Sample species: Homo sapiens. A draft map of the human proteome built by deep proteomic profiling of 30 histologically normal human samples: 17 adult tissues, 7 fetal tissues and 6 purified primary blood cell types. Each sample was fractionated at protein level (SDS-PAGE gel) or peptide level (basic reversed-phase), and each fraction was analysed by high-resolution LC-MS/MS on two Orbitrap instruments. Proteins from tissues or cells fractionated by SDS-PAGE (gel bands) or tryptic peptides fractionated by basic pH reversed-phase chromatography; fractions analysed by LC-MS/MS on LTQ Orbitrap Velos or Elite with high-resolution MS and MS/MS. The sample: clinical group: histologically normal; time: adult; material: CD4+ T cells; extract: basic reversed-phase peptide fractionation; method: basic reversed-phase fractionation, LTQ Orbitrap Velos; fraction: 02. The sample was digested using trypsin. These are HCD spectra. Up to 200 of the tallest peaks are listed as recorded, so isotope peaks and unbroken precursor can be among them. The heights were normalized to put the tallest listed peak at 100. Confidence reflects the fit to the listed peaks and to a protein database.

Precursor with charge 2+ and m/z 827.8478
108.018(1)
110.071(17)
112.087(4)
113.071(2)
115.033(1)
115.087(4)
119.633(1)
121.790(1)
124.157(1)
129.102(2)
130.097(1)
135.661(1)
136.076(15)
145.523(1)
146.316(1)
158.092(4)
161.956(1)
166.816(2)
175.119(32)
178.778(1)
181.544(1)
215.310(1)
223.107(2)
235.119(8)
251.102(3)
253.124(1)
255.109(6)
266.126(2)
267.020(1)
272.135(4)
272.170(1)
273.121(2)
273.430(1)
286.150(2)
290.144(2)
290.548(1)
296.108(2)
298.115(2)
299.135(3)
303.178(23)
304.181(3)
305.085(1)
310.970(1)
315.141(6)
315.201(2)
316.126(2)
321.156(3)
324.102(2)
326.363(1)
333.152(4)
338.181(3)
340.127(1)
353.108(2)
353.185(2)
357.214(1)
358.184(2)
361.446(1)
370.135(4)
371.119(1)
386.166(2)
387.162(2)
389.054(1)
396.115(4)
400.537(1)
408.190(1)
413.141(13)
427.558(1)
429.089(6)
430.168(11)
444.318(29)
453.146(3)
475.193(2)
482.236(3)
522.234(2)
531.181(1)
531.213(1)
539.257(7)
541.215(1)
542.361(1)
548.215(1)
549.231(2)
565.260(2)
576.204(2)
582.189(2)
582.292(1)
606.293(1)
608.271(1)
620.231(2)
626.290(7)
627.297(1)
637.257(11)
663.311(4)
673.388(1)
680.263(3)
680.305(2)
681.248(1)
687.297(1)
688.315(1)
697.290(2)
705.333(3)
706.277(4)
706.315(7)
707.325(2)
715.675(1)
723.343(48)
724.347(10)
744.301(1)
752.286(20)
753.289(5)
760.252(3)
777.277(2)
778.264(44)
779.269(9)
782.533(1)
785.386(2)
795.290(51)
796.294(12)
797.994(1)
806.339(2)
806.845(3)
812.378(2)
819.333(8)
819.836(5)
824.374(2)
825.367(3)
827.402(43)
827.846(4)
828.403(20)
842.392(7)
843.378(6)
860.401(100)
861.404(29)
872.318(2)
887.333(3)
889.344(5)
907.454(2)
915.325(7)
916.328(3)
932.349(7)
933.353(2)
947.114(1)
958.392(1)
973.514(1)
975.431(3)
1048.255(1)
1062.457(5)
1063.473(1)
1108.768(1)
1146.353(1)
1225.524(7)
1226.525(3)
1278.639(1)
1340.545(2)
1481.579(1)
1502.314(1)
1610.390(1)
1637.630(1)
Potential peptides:
1) (carb)-DRDYSDHPSGGSYR	near certain
Elemental formula: C67H95N23O27; Calculated mass: 1653.6768 Da; Mass error: +2.6 ppm; Share of listed intensity explained: 63%; Cleavages seen: 11 of 13
Interpreted peaks: 110.07 [H immonium], 112.09 [R-NH3 immonium], 136.08 [Y immonium], 158.09 [y(1)-NH3], 175.12 [y(1)], 223.11 [internal YS-CO], 235.12 [internal HP], 251.10 [internal YS], 272.14 [internal RD], 298.12 [b(2)-NH3], 299.14 [internal PSGG], 315.14 [b(2)], 321.16 [y(2)-NH3], 338.18 [y(2)], 340.13 [internal SDH], 386.17 [internal PSGGS], 408.19 [y(3)-NH3], 413.14 [b(3)-NH3], 430.17 [b(3)], 482.24 [y(4)], 522.23 [y(5)-NH3], 539.26 [y(5)], 549.23 [internal PSGGSY], 576.20 [b(4)-NH3], 626.29 [y(6)], 627.30 [y(6) isotope], 680.26 [b(5)], 705.33 [y(7)-H2O], 706.32 [y(7)-NH3], 707.33 [y(7)-NH3 isotope], 723.34 [y(7)], 724.35 [y(7) isotope], 777.28 [b(6)-H2O], 778.26 [b(6)-NH3], 779.27 [b(6)-NH3 isotope], 795.29 [b(6)], 796.29 [b(6) isotope], 819.33 [prec-NH3²⁺], 819.84 [prec-NH3²⁺ isotope], 827.85 [prec²⁺], 842.39 [y(8)-H2O], 843.38 [y(8)-NH3], 860.40 [y(8)], 861.40 [y(8) isotope], 915.33 [b(7)-NH3], 916.33 [b(7)-NH3 isotope], 932.35 [b(7)], 933.35 [b(7) isotope], 975.43 [y(9)], 1062.46 [y(10)], 1225.52 [y(11)], 1226.53 [y(11) isotope], 1340.55 [y(12)]